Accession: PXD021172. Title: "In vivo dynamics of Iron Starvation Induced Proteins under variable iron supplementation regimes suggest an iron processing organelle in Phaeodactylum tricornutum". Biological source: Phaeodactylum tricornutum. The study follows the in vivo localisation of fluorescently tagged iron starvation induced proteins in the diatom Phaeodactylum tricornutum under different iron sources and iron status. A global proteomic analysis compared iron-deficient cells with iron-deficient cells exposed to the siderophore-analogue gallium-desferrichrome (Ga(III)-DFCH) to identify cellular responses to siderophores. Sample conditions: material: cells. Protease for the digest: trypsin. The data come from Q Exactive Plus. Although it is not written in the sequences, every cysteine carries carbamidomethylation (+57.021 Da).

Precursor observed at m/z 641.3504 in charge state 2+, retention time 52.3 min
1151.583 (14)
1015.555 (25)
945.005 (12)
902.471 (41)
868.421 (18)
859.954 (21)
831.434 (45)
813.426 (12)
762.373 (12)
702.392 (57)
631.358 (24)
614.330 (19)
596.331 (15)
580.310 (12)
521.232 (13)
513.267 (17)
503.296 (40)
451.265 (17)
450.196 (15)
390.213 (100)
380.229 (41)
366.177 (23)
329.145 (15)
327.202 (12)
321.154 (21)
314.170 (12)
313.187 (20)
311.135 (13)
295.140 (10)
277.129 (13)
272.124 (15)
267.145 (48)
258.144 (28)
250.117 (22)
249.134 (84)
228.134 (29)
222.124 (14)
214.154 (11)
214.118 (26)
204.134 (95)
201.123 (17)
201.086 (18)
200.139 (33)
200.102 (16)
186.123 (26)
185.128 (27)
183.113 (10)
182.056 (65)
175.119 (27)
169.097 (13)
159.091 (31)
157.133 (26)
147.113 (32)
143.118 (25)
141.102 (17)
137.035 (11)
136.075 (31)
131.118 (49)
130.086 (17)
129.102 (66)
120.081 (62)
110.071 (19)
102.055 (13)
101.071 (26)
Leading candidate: IH[+15.9949]LAEAQLWGK
Assignment confidence: 75%
Peak assignments:
1151.583 (14) y10-NH3
1015.555 (25) y9
945.005 (12) ?
902.471 (41) y8
868.421 (18) ?
859.954 (21) ?
831.434 (45) y7
813.426 (12) y7-H2O
762.373 (12) b7-NH3
702.392 (57) y6
631.358 (24) y5
614.330 (19) y5-NH3
596.331 (15) ?
580.310 (12) b5
521.232 (13) ?
513.267 (17) ?
503.296 (40) y4
451.265 (17) b4
450.196 (15) ?
390.213 (100) y3
380.229 (41) b3
366.177 (23) ?
329.145 (15) int(EAQ)
327.202 (12) ?
321.154 (21) ?
314.170 (12) int(LAE)
313.187 (20) int(AQL)
311.135 (13) int(EAQ-H2O)
295.140 (10) ?
277.129 (13) ?
272.124 (15) int(AEA)
267.145 (48) b2
258.144 (28) ?
250.117 (22) ?
249.134 (84) b2-H2O
228.134 (29) ?
222.124 (14) ?
214.154 (11) ?
214.118 (26) ?
204.134 (95) y2
201.123 (17) ?
201.086 (18) int(AE)
200.139 (33) ?
200.102 (16) int(AQ)
186.123 (26) y2-H2O
185.128 (27) int(LA)
183.113 (10) ?
182.056 (65) ?
175.119 (27) ?
169.097 (13) ?
159.091 (31) Imm-W
157.133 (26) int(LA-CO)
147.113 (32) y1
143.118 (25) ?
141.102 (17) ?
137.035 (11) ?
136.075 (31) ?
131.118 (49) ?
130.086 (17) y1-NH3
129.102 (66) y1-H2O
120.081 (62) ?
110.071 (19) Imm-H
102.055 (13) Imm-E
101.071 (26) Imm-Q